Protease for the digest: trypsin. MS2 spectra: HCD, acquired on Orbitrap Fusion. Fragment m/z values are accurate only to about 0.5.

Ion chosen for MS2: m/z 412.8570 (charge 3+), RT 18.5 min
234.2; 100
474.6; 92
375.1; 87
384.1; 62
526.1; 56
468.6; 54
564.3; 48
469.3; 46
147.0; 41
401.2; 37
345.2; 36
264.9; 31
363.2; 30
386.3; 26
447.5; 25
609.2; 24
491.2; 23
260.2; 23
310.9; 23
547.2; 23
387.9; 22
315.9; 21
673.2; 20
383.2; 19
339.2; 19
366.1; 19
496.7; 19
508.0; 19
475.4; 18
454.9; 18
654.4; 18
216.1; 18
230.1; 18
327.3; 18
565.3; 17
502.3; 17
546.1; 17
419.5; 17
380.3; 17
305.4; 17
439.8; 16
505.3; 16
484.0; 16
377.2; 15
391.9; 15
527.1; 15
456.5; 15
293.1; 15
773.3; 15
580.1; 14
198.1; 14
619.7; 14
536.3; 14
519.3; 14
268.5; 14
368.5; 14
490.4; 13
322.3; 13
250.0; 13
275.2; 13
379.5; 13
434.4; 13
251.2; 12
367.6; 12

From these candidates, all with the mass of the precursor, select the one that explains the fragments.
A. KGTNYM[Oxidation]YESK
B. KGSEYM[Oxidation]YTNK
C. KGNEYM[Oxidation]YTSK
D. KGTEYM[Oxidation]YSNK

A

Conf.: 0.99
Peaks accounted for: 147.0 [y1], 234.2 [y2], 345.2 [y3-H2O], 363.2 [y3], 384.1 [b4-NH3], 401.2 [b4], 502.3 [b8^2], 526.1 [y8^2 or y4], 564.3 [b5], 565.3 [b5 iso1], 673.2 [y5]